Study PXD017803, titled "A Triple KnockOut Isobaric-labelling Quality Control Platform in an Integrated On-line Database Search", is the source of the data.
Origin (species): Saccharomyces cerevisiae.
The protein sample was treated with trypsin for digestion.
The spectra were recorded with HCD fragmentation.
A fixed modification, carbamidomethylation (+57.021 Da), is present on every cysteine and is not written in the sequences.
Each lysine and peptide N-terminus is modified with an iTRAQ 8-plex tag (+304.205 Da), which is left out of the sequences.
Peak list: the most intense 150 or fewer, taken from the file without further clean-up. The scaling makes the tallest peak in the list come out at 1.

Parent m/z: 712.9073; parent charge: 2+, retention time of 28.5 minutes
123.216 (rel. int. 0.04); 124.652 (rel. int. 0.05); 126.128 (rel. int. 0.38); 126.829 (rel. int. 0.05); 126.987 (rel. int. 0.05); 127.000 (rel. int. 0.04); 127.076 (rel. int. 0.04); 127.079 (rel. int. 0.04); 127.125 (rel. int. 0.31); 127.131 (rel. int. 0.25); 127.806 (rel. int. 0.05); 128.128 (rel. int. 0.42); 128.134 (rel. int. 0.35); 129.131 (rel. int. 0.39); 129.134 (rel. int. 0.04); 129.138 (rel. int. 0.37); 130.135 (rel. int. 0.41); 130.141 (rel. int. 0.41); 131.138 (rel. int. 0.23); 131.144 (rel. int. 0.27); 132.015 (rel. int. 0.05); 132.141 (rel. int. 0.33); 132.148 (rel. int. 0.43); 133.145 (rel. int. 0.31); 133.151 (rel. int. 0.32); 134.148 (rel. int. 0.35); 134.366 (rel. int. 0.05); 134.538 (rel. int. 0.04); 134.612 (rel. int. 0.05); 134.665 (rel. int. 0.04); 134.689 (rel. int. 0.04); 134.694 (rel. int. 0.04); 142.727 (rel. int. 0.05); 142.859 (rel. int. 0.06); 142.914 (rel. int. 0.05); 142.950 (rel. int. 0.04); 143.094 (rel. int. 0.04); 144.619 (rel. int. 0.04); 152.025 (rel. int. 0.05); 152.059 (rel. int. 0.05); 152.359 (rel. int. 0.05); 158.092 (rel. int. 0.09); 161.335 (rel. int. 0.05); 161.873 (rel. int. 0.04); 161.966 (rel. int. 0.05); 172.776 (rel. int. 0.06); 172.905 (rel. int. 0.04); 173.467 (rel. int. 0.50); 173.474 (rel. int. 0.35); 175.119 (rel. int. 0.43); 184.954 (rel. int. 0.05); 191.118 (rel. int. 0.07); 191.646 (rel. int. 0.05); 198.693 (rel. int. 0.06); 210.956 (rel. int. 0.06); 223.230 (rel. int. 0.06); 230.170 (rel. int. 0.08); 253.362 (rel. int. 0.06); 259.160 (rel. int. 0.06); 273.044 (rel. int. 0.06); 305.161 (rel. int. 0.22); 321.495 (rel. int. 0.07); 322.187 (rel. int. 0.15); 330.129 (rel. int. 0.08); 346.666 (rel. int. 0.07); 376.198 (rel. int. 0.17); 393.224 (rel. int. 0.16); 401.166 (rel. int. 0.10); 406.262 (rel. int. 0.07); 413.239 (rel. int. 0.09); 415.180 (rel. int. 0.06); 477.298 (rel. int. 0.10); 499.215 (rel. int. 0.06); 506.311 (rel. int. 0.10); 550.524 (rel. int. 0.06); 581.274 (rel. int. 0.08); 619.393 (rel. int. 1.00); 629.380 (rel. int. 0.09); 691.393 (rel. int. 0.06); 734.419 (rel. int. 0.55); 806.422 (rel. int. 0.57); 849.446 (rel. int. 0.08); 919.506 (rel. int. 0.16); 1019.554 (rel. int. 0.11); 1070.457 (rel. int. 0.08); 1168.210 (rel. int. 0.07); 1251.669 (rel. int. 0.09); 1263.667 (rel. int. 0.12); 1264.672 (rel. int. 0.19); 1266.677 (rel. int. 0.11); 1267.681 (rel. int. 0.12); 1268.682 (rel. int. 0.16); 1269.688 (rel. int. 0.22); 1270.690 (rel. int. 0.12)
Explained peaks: 158.092 y1-NH3, 175.119 y1, 305.161 y2-NH3, 322.187 y2, 330.129 internal VDD, 376.198 y3-NH3, 393.224 y3, 401.166 internal AVDD, 406.262 b1, 413.239 internal DIIA, 477.298 b2, 506.311 y4, 619.393 y5, 691.393 b4, 734.419 y6, 806.422 b5, 849.446 y7, 919.506 b6, 1019.554 y9
Proposed peptide: TAVDDIIAFR [99%]
Modifications: only the fixed ones; Formula: C57[13C]7H105N16[15N]O19; Theoretical neutral mass: 1423.7978 Da; Error: +1.6 ppm; Share of listed intensity explained: 30%; Backbone bonds with an ion: 9 of 9; Protein match: Uncharacterized glycosyl hydrolase YBR056W (YBR056W, P38081); Location: 444-453; Organism: Saccharomyces cerevisiae; Precursor neutral mass: 1423.800 Da; Stretches of unproven order: none